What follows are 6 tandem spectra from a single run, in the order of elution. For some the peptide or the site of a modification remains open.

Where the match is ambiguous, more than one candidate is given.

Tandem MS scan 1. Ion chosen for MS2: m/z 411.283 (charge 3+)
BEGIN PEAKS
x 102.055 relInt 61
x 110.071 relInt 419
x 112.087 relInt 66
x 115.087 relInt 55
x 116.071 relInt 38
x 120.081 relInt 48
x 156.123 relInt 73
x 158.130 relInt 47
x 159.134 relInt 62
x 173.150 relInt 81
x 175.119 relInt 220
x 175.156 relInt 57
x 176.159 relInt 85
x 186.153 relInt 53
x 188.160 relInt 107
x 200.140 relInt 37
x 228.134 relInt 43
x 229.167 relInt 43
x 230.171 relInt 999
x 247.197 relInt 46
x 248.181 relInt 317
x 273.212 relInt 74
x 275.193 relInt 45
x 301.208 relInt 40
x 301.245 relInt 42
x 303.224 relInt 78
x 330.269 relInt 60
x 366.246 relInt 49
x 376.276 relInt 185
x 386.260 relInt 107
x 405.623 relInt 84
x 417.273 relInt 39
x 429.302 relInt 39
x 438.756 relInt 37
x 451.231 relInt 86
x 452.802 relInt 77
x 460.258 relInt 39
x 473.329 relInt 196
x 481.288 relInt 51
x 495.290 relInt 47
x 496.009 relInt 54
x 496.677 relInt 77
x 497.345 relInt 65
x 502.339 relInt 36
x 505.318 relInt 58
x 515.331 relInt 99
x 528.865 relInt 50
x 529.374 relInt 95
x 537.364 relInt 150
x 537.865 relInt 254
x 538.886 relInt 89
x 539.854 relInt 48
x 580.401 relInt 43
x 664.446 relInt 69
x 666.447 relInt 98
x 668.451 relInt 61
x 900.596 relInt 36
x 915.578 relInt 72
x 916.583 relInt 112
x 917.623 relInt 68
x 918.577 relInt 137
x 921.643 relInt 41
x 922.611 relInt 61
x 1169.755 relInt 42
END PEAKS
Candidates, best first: unassigned

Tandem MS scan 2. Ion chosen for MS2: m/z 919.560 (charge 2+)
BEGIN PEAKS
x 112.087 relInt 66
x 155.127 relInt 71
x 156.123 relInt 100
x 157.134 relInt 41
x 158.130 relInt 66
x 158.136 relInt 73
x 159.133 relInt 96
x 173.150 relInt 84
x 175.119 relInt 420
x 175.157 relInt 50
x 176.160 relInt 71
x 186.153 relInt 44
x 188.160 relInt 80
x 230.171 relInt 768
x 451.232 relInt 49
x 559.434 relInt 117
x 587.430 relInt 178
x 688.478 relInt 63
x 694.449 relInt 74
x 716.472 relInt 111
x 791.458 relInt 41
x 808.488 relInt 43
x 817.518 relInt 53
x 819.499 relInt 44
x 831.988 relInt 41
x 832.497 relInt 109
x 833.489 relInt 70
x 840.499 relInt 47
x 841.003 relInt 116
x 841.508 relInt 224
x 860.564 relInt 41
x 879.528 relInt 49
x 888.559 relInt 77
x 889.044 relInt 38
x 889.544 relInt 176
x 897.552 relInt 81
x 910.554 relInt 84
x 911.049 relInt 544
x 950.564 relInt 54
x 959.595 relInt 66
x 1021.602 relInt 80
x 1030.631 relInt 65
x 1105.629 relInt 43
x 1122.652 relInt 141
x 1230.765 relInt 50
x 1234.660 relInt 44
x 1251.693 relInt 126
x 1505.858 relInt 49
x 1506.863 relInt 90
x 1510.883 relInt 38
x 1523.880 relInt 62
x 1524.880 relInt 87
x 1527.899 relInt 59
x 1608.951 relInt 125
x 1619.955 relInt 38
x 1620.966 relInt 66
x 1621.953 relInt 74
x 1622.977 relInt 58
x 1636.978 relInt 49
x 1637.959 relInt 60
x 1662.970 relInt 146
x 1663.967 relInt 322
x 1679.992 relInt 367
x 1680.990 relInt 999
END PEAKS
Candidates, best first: none found

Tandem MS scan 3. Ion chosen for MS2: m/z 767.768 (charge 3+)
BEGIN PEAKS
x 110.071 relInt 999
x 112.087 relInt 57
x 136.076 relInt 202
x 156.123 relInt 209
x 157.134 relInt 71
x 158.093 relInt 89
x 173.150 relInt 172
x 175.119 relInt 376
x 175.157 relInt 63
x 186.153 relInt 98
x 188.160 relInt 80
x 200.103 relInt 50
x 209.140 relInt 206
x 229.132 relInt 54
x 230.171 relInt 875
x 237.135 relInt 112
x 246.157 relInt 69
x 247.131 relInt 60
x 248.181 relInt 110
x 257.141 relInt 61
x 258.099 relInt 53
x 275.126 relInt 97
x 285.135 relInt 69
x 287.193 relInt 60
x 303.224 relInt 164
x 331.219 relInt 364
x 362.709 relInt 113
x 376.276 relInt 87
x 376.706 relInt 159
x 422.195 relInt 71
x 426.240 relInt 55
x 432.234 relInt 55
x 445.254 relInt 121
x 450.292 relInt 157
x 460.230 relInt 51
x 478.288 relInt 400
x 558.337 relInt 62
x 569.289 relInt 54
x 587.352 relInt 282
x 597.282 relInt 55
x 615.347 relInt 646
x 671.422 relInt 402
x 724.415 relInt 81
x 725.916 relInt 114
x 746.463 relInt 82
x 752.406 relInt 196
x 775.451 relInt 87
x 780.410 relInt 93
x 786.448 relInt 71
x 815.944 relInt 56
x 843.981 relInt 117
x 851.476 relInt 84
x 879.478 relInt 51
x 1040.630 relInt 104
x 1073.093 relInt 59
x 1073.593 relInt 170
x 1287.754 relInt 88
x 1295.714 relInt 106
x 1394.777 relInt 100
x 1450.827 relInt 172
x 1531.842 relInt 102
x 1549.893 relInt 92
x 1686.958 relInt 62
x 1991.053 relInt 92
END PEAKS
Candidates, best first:
1. (tmt)-TFHHVYSGK(tmt)DLIAQAR 99%
Formula: C99[13C]8H167N27[15N]2O27
Calculated mass: 2300.2795 Da
Backbone bonds with an ion: 12 of 15
Protein's organism: Mus musculus
Fragment annotation: 110.071 [H immonium] | 112.087 [R-NH3 immonium] | 136.076 [Y immonium] | 158.093 [y1-NH3] | 175.119 [y1] | 200.103 [internal AQ] | 209.140 [internal HV-CO] | 229.132 [y2-NH3] | 230.171 [cleaved tag] | 237.135 [internal HV] | 246.157 [y2] | 247.131 [internal HH-CO] | 257.141 [internal FH-CO] | 275.126 [internal HH] | 285.135 [internal FH] | 303.224 [a1] | 331.219 [b1] | 376.706 [b4^2+] | 422.195 [internal FHH] | 426.240 [b5^2+] | 445.254 [y4] | 450.292 [a2] | 478.288 [b2] | 558.337 [y5] | 587.352 [a3] | 615.347 [b3] | 671.422 [y6] | 724.415 [a4] | 725.916 [y11^2+] | 752.406 [b4] | 775.451 [y12^2+] | 786.448 [y7] | 815.944 [b10^2+] | 843.981 [y13^2+] | 851.476 [b5] | 1287.754 [y10] | 1450.827 [y11] | 1549.893 [y12] | 1686.958 [y13]

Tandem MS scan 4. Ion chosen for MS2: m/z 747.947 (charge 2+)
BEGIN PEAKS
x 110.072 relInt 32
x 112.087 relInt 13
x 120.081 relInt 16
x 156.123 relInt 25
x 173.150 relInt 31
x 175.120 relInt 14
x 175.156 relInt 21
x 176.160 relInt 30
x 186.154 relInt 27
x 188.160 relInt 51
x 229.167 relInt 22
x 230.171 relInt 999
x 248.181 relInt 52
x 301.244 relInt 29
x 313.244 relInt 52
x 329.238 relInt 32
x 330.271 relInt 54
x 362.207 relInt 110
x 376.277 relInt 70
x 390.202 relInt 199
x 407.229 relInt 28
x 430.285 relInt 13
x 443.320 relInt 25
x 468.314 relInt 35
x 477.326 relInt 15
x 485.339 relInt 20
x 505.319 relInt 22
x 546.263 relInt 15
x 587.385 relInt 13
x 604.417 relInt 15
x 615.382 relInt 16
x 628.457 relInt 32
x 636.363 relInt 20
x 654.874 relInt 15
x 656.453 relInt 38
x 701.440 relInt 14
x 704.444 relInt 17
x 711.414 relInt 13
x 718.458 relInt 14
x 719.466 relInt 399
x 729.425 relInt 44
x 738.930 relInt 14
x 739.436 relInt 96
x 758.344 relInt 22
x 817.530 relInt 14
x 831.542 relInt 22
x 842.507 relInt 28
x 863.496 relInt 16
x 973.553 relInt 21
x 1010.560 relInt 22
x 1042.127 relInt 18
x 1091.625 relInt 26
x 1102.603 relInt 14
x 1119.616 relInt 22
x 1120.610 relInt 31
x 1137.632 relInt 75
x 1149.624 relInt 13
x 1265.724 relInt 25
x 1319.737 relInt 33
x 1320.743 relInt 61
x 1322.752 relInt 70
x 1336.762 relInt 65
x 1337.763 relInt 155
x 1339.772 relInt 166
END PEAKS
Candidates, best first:
1. (tmt)-VRFNLMEK(tmt) 99%
Formula: C62[13C]8H117N15[15N]2O16S
Calculated mass: 1493.8794 Da
Backbone bonds with an ion: 6 of 7
Protein's organism: Mus musculus
Fragment annotation: 112.087 [R-NH3 immonium] | 120.081 [F immonium] | 230.171 [cleaved tag] | 301.244 [a1] | 329.238 [b1] | 376.277 [y1] | 468.314 [b2-NH3] | 485.339 [b2] | 505.319 [y2] | 604.417 [a3] | 615.382 [b3-NH3] | 636.363 [y3] | 729.425 [b4-NH3] | 738.930 [precursor-H2O^2+] | 739.436 [precursor-NH3^2+] | 842.507 [b5-NH3] | 863.496 [y5] | 973.553 [b6-NH3] | 1010.560 [y6] | 1091.625 [a7] | 1102.603 [b7-NH3] | 1119.616 [b7] | 1149.624 [y7-NH3]

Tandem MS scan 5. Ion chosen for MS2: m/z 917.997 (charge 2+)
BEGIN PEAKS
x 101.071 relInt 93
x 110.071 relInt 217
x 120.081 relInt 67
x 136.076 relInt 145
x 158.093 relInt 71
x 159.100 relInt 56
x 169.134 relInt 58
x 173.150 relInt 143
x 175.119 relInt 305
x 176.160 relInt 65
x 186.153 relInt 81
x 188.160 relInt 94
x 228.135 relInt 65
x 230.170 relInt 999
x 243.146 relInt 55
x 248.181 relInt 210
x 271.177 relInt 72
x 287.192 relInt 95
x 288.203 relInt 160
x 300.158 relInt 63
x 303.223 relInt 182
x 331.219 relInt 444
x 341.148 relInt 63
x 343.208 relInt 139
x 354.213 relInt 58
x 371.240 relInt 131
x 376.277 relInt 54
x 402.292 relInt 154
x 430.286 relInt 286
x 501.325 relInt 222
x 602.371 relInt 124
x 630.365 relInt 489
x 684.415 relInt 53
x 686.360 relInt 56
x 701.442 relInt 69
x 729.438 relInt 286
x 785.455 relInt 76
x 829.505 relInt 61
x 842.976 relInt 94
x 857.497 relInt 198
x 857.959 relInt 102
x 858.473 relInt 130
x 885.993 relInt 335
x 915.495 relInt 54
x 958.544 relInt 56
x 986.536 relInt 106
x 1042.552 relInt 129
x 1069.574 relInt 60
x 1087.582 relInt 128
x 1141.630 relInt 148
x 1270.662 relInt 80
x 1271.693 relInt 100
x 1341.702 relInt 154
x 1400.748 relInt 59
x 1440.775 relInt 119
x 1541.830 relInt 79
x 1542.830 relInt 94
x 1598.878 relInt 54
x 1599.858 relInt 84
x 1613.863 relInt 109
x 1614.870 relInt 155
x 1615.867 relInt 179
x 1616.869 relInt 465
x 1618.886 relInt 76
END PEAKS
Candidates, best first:
1. (tmt)-TVAEVQETLAEM(ox)IR 99%
Formula: C75[13C]4H136N19[15N]O27S
Calculated mass: 1833.9709 Da
Backbone bonds with an ion: 12 of 13
Protein's organism: Mus musculus
Fragment annotation: 101.071 [Q immonium] | 158.093 [y1-NH3] | 175.119 [y1] | 230.170 [cleaved tag] | 271.177 [y2-NH3] | 288.203 [y2] | 300.158 [internal VAE] | 303.223 [a1] | 331.219 [b1] | 371.240 [y3-CH4SO] | 402.292 [a2] | 430.286 [b2] | 501.325 [b3] | 602.371 [a4] | 630.365 [b4] | 701.442 [a5] | 729.438 [b5] | 785.455 [y7-CH4SO] | 857.497 [b6] | 885.993 [precursor-CH4SO^2+] | 958.544 [a7] | 986.536 [b7] | 1042.552 [y9-CH4SO] | 1069.574 [b8-H2O] | 1087.582 [b8] | 1270.662 [y11-CH4SO] | 1271.693 [b10] | 1341.702 [y12-CH4SO] | 1400.748 [b11] | 1440.775 [y13-CH4SO]

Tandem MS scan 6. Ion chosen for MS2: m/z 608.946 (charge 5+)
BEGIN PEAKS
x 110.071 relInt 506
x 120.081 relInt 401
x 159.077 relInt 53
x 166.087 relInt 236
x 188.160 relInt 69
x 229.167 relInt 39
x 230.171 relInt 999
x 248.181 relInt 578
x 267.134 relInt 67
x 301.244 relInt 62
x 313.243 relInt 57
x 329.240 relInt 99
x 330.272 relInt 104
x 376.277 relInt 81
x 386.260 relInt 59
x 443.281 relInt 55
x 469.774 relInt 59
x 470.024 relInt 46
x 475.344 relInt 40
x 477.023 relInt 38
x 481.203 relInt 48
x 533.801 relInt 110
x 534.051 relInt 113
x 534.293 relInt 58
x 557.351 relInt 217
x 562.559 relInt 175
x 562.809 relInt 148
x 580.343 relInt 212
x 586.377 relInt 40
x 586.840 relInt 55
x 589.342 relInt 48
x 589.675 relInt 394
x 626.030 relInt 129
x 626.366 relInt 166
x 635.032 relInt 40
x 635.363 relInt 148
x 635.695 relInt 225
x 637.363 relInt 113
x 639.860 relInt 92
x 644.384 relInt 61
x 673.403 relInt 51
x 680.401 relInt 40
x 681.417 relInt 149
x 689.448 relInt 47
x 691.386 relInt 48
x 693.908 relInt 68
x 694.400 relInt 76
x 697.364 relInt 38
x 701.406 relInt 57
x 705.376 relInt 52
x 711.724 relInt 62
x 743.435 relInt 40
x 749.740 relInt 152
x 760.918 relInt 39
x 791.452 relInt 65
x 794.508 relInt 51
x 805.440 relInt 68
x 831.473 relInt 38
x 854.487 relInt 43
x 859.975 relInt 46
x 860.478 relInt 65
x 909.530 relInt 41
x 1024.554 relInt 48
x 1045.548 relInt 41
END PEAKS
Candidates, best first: not identified

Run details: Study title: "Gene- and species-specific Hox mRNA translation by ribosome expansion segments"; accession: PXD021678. Biological source: Mus musculus. Conditions of this sample: strain: C3H/10T1/2; material: cell lysate; extract: 4xS1m aptamer RNA pulldown, RNase A eluate. Protease for the digest: trypsin. How were the spectra acquired? On LTQ Orbitrap Elite, using HCD.